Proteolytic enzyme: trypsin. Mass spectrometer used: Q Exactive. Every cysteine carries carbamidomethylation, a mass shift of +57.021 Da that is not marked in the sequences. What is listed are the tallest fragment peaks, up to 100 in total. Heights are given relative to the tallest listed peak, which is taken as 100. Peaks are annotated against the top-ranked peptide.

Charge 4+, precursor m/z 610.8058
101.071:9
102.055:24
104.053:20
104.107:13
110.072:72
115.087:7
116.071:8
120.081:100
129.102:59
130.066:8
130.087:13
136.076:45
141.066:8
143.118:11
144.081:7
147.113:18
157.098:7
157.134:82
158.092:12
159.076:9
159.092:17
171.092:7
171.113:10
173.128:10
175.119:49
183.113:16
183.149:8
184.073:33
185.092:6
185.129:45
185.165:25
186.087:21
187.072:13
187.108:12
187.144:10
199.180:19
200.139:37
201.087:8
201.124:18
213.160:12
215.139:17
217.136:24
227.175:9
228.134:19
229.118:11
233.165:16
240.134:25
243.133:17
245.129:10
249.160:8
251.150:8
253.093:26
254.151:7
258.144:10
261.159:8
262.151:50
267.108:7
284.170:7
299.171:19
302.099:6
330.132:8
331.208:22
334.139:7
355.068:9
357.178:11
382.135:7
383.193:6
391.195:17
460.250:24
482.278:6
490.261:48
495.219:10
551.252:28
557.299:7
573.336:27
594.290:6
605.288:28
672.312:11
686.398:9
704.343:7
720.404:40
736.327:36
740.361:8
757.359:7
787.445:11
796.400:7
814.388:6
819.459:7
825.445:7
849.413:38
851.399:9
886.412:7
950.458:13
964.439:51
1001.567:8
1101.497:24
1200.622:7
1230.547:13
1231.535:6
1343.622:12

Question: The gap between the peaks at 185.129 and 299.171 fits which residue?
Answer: The residue mass of asparagine (N) is 114.043, which matches the gap of 114.042.

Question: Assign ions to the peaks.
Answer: 102.055 -> E immonium, 104.053 -> M immonium, 110.072 -> H immonium, 157.134 -> a(2), 158.092 -> y(1)-NH3, 175.119 -> y(1), 185.129 -> b(2), 262.151 -> y(2), 299.171 -> b(3), 330.132 -> int(EEA), 357.178 -> int(NLE), 382.135 -> int(EHD), 391.195 -> y(3), 490.261 -> y(4), 495.219 -> int(LEHD), 551.252 -> y(9) 2+, 605.288 -> y(5), 672.312 -> y(11) 2+, 736.327 -> y(6), 796.400 -> b(14) 2+, 849.413 -> y(7), 886.412 -> y(15) 2+, 950.458 -> y(16) 2+, 964.439 -> y(8), 1101.497 -> y(9), 1230.547 -> y(10), 1343.622 -> y(11)

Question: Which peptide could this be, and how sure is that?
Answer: LANLEKEEAVLEHDIMDVESR (secure)

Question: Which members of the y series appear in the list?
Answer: y1, y2, y3, y4, y5, y6, y7, y8, y9, y10, y11, y15 and y16.

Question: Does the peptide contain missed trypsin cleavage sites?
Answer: The number of missed sites is 1: after K6.

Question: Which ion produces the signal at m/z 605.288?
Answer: m/z 605.288 corresponds to y(5), i.e. the last 5 residues (DVESR), charge 1+.

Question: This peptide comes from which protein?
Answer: Mitochondrial division protein 1 (mdv1, Q7S8R5), residues 213 to 233.